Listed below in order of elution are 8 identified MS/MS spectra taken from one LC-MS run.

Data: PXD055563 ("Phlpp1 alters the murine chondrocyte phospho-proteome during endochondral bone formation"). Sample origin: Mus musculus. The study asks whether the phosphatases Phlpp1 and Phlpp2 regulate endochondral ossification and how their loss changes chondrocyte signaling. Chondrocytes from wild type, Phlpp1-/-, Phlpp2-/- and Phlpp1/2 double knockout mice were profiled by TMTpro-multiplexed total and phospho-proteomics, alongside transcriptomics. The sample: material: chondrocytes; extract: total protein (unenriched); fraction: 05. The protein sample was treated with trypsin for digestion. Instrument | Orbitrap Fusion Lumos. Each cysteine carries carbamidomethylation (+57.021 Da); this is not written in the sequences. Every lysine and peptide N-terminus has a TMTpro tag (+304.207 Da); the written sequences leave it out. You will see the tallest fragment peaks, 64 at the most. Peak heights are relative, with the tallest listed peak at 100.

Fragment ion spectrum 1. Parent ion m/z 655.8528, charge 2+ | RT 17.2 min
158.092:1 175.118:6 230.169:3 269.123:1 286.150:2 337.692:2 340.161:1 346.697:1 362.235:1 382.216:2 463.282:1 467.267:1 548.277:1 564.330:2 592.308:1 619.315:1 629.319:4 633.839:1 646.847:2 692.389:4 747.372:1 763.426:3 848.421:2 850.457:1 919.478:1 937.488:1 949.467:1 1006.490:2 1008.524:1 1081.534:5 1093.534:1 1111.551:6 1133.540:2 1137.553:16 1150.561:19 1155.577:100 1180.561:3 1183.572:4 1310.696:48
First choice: GTTQASSAQR - probable, 90%
Formula: C46[13C]7H92N16[15N]2O20; Protein match: TRIO and F-actin-binding protein (Triobp, Q99KW3); Protein's organism: Mus musculus; Neutral mass: 1309.691 Da
Fragment annotation:
158.092 1 y1-NH3+
175.118 6 y1+
230.169 3 ?
269.123 1 ?
286.150 2 y2-NH3+
337.692 2 ?
340.161 1 ?
346.697 1 ?
362.235 1 b1+
382.216 2 ?
463.282 1 b2+
467.267 1 ?
548.277 1 y5+
564.330 2 b3+
592.308 1 ?
619.315 1 y6+
629.319 4 ?
633.839 1 ?
646.847 2 prec-H2O++
692.389 4 b4+
747.372 1 y7+
763.426 3 b5+
848.421 2 y8+
850.457 1 b6+
919.478 1 b7-H2O+
937.488 1 b7+
949.467 1 y9+
1006.490 2 ?
1008.524 1 b8+
1081.534 5 ?
1093.534 1 ?
1111.551 6 ?
1133.540 2 ?
1137.553 16 ?
1150.561 19 ?
1155.577 100 ?
1180.561 3 ?
1183.572 4 ?
1310.696 48 prec+

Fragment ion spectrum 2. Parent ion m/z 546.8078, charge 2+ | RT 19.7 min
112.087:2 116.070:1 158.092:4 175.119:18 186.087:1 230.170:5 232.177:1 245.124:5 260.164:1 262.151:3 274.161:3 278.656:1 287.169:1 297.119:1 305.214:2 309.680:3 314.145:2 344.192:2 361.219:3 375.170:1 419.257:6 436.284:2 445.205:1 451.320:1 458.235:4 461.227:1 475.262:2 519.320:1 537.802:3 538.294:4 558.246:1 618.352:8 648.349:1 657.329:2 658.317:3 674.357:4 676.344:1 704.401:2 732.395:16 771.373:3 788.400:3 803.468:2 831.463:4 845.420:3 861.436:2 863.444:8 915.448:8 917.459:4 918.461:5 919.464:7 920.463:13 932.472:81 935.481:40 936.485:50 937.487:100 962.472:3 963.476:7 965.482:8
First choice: NQANVSR - secure, 99%
Formula: C38[13C]7H78N14[15N]2O15; Protein match: Disintegrin and metalloproteinase domain-containing protein 9 (Adam9, Q61072); Protein's organism: Mus musculus; Neutral mass: 1091.601 Da
Fragment annotation:
112.087 2 imm R-NH3
116.070 1 ?
158.092 4 y1-NH3+
175.119 18 y1+
186.087 1 ?
230.170 5 ?
232.177 1 ?
245.124 5 y2-NH3+
260.164 1 ?
262.151 3 y2+
274.161 3 ?
278.656 1 ?
287.169 1 ?
297.119 1 ?
305.214 2 tag ion
309.680 3 ?
314.145 2 ?
344.192 2 y3-NH3+
361.219 3 y3+
375.170 1 ?
419.257 6 b1+
436.284 2 ?
445.205 1 ?
451.320 1 ?
458.235 4 y4-NH3+
461.227 1 ?
475.262 2 y4+
519.320 1 a2+
537.802 3 prec-H2O++
538.294 4 prec-NH3++
558.246 1 ?
618.352 8 b3+
648.349 1 ?
657.329 2 y6-NH3+
658.317 3 ?
674.357 4 y6+
676.344 1 ?
704.401 2 a4+
732.395 16 b4+
771.373 3 ?
788.400 3 ?
803.468 2 a5+
831.463 4 b5+
845.420 3 ?
861.436 2 ?
863.444 8 ?
915.448 8 ?
917.459 4 ?
918.461 5 ?
919.464 7 ?
920.463 13 ?
932.472 81 ?
935.481 40 ?
936.485 50 ?
937.487 100 ?
962.472 3 ?
963.476 7 ?
965.482 8 ?

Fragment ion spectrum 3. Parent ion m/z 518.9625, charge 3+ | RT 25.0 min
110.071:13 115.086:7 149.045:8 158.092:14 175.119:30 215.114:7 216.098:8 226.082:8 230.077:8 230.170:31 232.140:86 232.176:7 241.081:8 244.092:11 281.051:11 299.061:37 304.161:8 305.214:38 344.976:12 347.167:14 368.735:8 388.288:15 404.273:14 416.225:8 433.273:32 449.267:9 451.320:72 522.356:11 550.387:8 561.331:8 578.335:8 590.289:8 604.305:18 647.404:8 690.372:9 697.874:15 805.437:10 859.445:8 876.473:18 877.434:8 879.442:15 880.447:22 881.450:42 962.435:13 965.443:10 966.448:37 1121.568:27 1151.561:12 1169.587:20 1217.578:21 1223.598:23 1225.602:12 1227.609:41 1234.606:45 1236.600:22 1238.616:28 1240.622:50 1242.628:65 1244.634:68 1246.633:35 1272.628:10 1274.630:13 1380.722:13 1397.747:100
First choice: QQEEERK - probable, 90%
Formula: C53[13C]14H113N15[15N]4O22; Neutral mass: 1553.866 Da
Fragment annotation:
110.071 13 ?
115.086 7 ?
149.045 8 ?
158.092 14 ?
175.119 30 ?
215.114 7 ?
216.098 8 ?
226.082 8 ?
230.077 8 ?
230.170 31 ?
232.140 86 ?
232.176 7 ?
241.081 8 ?
244.092 11 ?
281.051 11 ?
299.061 37 ?
304.161 8 ?
305.214 38 tag ion
344.976 12 ?
347.167 14 ?
368.735 8 y3++
388.288 15 ?
404.273 14 ?
416.225 8 ?
433.273 32 b1+
449.267 9 ?
451.320 72 y1+
522.356 11 ?
550.387 8 ?
561.331 8 b2+
578.335 8 ?
590.289 8 ?
604.305 18 ?
647.404 8 ?
690.372 9 b3+
697.874 15 ?
805.437 10 ?
859.445 8 ?
876.473 18 ?
877.434 8 ?
879.442 15 ?
880.447 22 ?
881.450 42 ?
962.435 13 ?
965.443 10 ?
966.448 37 ?
1121.568 27 ?
1151.561 12 ?
1169.587 20 ?
1217.578 21 ?
1223.598 23 ?
1225.602 12 ?
1227.609 41 ?
1234.606 45 ?
1236.600 22 ?
1238.616 28 ?
1240.622 50 ?
1242.628 65 ?
1244.634 68 ?
1246.633 35 ?
1272.628 10 ?
1274.630 13 ?
1380.722 13 ?
1397.747 100 ?

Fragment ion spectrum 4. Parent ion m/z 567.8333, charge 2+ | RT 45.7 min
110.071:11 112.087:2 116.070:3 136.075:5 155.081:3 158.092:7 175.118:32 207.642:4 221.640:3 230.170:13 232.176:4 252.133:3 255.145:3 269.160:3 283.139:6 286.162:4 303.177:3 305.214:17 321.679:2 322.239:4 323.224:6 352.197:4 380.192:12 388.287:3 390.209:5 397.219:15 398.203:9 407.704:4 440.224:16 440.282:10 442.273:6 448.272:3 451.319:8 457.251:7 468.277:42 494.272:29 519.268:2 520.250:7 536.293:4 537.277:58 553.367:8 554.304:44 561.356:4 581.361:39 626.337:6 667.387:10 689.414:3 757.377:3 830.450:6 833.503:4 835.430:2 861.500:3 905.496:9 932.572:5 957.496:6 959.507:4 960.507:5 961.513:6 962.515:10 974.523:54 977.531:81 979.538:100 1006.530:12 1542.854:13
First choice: YIPPGQR - secure, 98%
Formula: C46[13C]7H84N12[15N]2O13; Protein match: Ataxin-2 (Atxn2, O70305); Protein's organism: Mus musculus; Neutral mass: 1133.652 Da
Fragment annotation:
110.071 11 ?
112.087 2 imm R-NH3
116.070 3 ?
136.075 5 imm Y
155.081 3 ?
158.092 7 y1-NH3+
175.118 32 y1+
207.642 4 ?
221.640 3 ?
230.170 13 ?
232.176 4 ?
252.133 3 PPG internal
255.145 3 ?
269.160 3 ?
283.139 6 PGQ internal
286.162 4 ?
303.177 3 y2+
305.214 17 tag ion
321.679 2 ?
322.239 4 ?
323.224 6 ?
352.197 4 ?
380.192 12 PPGQ internal
388.287 3 ?
390.209 5 ?
397.219 15 ?
398.203 9 ?
407.704 4 ?
440.224 16 y4-NH3+
440.282 10 a1+
442.273 6 ?
448.272 3 ?
451.319 8 ?
457.251 7 y4+
468.277 42 b1+
494.272 29 ?
519.268 2 ?
520.250 7 ?
536.293 4 ?
537.277 58 y5-NH3+
553.367 8 a2+
554.304 44 y5+
561.356 4 ?
581.361 39 b2+
626.337 6 ?
667.387 10 y6+
689.414 3 ?
757.377 3 ?
830.450 6 ?
833.503 4 ?
835.430 2 ?
861.500 3 ?
905.496 9 ?
932.572 5 ?
957.496 6 ?
959.507 4 ?
960.507 5 ?
961.513 6 ?
962.515 10 ?
974.523 54 ?
977.531 81 ?
979.538 100 ?
1006.530 12 ?
1542.854 13 ?

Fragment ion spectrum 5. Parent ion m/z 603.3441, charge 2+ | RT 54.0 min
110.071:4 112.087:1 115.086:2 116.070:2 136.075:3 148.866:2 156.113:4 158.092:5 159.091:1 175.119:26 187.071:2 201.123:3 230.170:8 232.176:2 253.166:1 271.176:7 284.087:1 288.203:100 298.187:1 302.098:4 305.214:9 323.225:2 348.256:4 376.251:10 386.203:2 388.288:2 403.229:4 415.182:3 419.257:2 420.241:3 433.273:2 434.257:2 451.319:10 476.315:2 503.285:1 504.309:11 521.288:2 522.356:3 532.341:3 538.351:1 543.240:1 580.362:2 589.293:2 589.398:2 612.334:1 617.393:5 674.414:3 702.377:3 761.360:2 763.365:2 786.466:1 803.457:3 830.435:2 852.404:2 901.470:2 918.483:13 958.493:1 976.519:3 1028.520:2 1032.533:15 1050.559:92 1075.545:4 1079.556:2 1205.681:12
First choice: AQLGEDIR - secure, 99%
Formula: C45[13C]7H89N13[15N]2O17; Protein match: TFG protein (Tfg, Q9Z1A1); Protein's organism: Mus musculus; Neutral mass: 1204.674 Da
Fragment annotation:
110.071 4 ?
112.087 1 imm R-NH3
115.086 2 ?
116.070 2 ?
136.075 3 ?
148.866 2 ?
156.113 4 ?
158.092 5 y1-NH3+
159.091 1 ?
175.119 26 y1+
187.071 2 GE internal
201.123 3 ?
230.170 8 ?
232.176 2 ?
253.166 1 ?
271.176 7 y2-NH3+
284.087 1 GED-H2O internal
288.203 100 y2+
298.187 1 ?
302.098 4 GED internal
305.214 9 tag ion
323.225 2 ?
348.256 4 a1+
376.251 10 b1+
386.203 2 y3-NH3+
388.288 2 ?
403.229 4 y3+
415.182 3 LGED internal
419.257 2 ?
420.241 3 ?
433.273 2 ?
434.257 2 ?
451.319 10 ?
476.315 2 a2+
503.285 1 ?
504.309 11 b2+
521.288 2 ?
522.356 3 ?
532.341 3 ?
538.351 1 ?
543.240 1 ?
580.362 2 ?
589.293 2 y5+
589.398 2 a3+
612.334 1 ?
617.393 5 b3+
674.414 3 b4+
702.377 3 y6+
761.360 2 ?
763.365 2 ?
786.466 1 ?
803.457 3 b5+
830.435 2 y7+
852.404 2 ?
901.470 2 ?
918.483 13 b6+
958.493 1 ?
976.519 3 ?
1028.520 2 ?
1032.533 15 ?
1050.559 92 ?
1075.545 4 ?
1079.556 2 ?
1205.681 12 prec+

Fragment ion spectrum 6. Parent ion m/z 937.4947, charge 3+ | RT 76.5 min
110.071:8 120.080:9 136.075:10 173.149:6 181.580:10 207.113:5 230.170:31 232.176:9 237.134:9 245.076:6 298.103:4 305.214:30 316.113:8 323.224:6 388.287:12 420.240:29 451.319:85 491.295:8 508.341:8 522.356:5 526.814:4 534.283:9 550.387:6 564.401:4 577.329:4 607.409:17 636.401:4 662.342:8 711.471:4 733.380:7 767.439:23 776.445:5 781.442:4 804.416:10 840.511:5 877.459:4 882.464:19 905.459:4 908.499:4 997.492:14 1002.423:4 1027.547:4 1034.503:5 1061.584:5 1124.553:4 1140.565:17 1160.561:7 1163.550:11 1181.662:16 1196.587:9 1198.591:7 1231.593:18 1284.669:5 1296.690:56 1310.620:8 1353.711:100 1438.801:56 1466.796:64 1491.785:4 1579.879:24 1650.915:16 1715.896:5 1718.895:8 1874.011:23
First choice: DKEAEDGIIAYDDCGVK - secure, 99%
Formula: C103[13C]21H199N23[15N]6O41S; Protein match: Cold shock domain-containing protein E1 (Csde1, Q91W50); Protein's organism: Mus musculus; Neutral mass: 2809.462 Da
Fragment annotation:
110.071 8 ?
120.080 9 ?
136.075 10 imm Y
173.149 6 ?
181.580 10 ?
207.113 5 ?
230.170 31 ?
232.176 9 ?
237.134 9 ?
245.076 6 ED internal
298.103 4 AED-H2O internal
305.214 30 tag ion
316.113 8 AED internal
323.224 6 ?
388.287 12 ?
420.240 29 b1+
451.319 85 y1+
491.295 8 b3++
508.341 8 ?
522.356 5 ?
526.814 4 b4++
534.283 9 ?
550.387 6 y2+
564.401 4 ?
577.329 4 ?
607.409 17 y3+
636.401 4 ?
662.342 8 ?
711.471 4 ?
733.380 7 ?
767.439 23 y4+
776.445 5 ?
781.442 4 b9-H2O++
804.416 10 ?
840.511 5 ?
877.459 4 ?
882.464 19 y5+
905.459 4 ?
908.499 4 ?
997.492 14 y6+
1002.423 4 ?
1027.547 4 ?
1034.503 5 ?
1061.584 5 ?
1124.553 4 ?
1140.565 17 ?
1160.561 7 y7+
1163.550 11 ?
1181.662 16 b5+
1196.587 9 ?
1198.591 7 ?
1231.593 18 y8+
1284.669 5 ?
1296.690 56 b6+
1310.620 8 ?
1353.711 100 b7+
1438.801 56 a8+
1466.796 64 b8+
1491.785 4 ?
1579.879 24 b9+
1650.915 16 b10+
1715.896 5 ?
1718.895 8 ?
1874.011 23 ?

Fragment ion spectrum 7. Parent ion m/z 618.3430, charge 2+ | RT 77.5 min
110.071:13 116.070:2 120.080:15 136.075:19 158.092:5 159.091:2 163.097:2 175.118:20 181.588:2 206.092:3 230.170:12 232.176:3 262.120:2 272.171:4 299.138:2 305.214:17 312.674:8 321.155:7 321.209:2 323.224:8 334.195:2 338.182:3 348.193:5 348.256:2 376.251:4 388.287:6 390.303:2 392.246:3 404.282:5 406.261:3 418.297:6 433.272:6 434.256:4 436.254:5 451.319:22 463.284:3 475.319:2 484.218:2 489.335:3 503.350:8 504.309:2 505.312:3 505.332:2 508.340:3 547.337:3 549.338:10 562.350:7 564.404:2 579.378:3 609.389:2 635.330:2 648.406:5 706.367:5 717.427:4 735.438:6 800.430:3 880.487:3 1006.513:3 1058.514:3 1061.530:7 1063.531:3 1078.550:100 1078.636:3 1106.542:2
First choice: MLVSYYR - secure, 99%
Formula: C51[13C]7H91N11[15N]2O14S; Protein match: WASH complex subunit 5 (Washc5, Q8C2E7); Protein's organism: Mus musculus; Neutral mass: 1234.671 Da
Fragment annotation:
110.071 13 ?
116.070 2 ?
120.080 15 ?
136.075 19 imm Y
158.092 5 y1-NH3+
159.091 2 ?
163.097 2 ?
175.118 20 y1+
181.588 2 ?
206.092 3 ?
230.170 12 ?
232.176 3 ?
262.120 2 ?
272.171 4 ?
299.138 2 ?
305.214 17 tag ion
312.674 8 ?
321.155 7 y2-NH3+
321.209 2 ?
323.224 8 ?
334.195 2 ?
338.182 3 y2+
348.193 5 ?
348.256 2 ?
376.251 4 ?
388.287 6 ?
390.303 2 ?
392.246 3 ?
404.282 5 ?
406.261 3 ?
418.297 6 ?
433.272 6 ?
434.256 4 ?
436.254 5 b1+
451.319 22 ?
463.284 3 ?
475.319 2 ?
484.218 2 y3-NH3+
489.335 3 ?
503.350 8 ?
504.309 2 ?
505.312 3 ?
505.332 2 ?
508.340 3 ?
547.337 3 ?
549.338 10 b2+
562.350 7 ?
564.404 2 ?
579.378 3 ?
609.389 2 ?
635.330 2 ?
648.406 5 b3+
706.367 5 ?
717.427 4 b4-H2O+
735.438 6 b4+
800.430 3 y6+
880.487 3 b5-H2O+
1006.513 3 ?
1058.514 3 ?
1061.530 7 ?
1063.531 3 ?
1078.550 100 ?
1078.636 3 ?
1106.542 2 ?

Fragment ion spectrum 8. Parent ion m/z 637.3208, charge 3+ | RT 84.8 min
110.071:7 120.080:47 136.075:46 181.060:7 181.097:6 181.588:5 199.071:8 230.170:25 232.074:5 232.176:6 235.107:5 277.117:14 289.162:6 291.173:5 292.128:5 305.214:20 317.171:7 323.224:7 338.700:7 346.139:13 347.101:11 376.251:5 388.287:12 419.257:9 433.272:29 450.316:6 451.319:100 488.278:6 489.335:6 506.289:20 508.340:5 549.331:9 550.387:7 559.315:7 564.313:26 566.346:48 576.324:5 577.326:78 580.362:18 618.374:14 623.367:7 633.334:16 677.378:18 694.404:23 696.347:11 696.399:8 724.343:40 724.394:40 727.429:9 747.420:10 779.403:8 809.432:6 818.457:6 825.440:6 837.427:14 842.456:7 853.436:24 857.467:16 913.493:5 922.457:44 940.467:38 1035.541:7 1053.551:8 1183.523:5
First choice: QMCICADFEK - secure, 99%
Formula: C69[13C]14H134N16[15N]4O24S3; Protein match: Aspartate--tRNA ligase, cytoplasmic (Dars1, Q922B2); Protein's organism: Mus musculus; Neutral mass: 1908.941 Da
Fragment annotation:
110.071 7 ?
120.080 47 imm F
136.075 46 ?
181.060 7 ?
181.097 6 ?
181.588 5 ?
199.071 8 ?
230.170 25 ?
232.074 5 ?
232.176 6 ?
235.107 5 ?
277.117 14 ?
289.162 6 ?
291.173 5 ?
292.128 5 ?
305.214 20 tag ion
317.171 7 ?
323.224 7 ?
338.700 7 ?
346.139 13 ?
347.101 11 CAD internal
376.251 5 ?
388.287 12 ?
419.257 9 ?
433.272 29 b1+
450.316 6 ?
451.319 100 y1+
488.278 6 ?
489.335 6 ?
506.289 20 ?
508.340 5 ?
549.331 9 ?
550.387 7 ?
559.315 7 ?
564.313 26 b2+
566.346 48 ?
576.324 5 ?
577.326 78 ?
580.362 18 y2+
618.374 14 ?
623.367 7 ?
633.334 16 ?
677.378 18 ?
694.404 23 ?
696.347 11 a3+
696.399 8 ?
724.343 40 b3+
724.394 40 ?
727.429 9 y3+
747.420 10 ?
779.403 8 ?
809.432 6 a4+
818.457 6 ?
825.440 6 ?
837.427 14 b4+
842.456 7 y4+
853.436 24 ?
857.467 16 ?
913.493 5 y5+
922.457 44 ?
940.467 38 ?
1035.541 7 ?
1053.551 8 ?
1183.523 5 b7+
Probable co-eluting peptide: NSAFESLYQDK (3+), giving b2+ 506.29, y2+ 566.35, b3+ 577.33, y3+ 694.40, b4+ 724.39, b5+ 853.44, y4+ 857.47, b6+ 940.47, b7+ 1053.55